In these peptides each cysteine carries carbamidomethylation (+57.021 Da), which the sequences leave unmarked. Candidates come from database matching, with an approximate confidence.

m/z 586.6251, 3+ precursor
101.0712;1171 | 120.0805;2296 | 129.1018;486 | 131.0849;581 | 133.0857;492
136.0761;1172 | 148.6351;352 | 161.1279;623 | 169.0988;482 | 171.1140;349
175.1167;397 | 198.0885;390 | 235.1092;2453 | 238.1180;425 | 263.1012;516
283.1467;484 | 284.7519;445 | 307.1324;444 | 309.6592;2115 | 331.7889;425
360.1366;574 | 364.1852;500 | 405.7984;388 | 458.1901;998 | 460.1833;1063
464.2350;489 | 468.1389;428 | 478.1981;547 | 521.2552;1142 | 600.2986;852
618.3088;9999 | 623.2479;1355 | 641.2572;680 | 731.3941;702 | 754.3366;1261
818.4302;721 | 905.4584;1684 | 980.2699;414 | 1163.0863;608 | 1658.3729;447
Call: no reliable match
Measured neutral mass: 1756.853 Da

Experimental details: The sample analysed here came from Saccharomyces cerevisiae. Conditions of this sample: material: mitochondria. The sample was digested using trypsin. Instrument: Orbitrap Exploris 480.